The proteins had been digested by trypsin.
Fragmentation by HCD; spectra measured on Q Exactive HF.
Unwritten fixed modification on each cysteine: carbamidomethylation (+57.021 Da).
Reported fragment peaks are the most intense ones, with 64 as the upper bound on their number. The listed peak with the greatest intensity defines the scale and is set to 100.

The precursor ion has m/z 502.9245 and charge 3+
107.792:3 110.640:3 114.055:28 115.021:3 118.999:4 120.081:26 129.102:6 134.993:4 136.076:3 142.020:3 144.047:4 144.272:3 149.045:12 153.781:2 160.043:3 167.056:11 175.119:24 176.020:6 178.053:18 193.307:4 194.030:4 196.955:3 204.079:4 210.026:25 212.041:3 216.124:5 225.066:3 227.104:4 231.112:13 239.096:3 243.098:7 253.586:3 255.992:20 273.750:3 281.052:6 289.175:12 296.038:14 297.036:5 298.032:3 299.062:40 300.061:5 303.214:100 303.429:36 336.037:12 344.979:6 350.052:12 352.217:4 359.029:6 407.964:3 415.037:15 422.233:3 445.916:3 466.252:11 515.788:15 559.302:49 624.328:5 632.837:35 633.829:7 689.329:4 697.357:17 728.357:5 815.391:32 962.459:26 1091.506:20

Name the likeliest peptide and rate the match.
[Acetyl]-AEFSVERVEDKR
Assignment confidence: 99%

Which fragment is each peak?
175.119: y1+
303.214: y2+
466.252: y7++
515.788: y8++
559.302: y9++
632.837: y10++
697.357: y11++
114.055: b1+
243.098: b2+
624.328: y10-NH3++
120.081: imm. F

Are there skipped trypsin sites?
The number of missed sites is 2: after R7 and K11.

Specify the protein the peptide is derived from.
Heterochromatin protein 1B (Dvir\HP1B, B4M391), residues 2 to 13.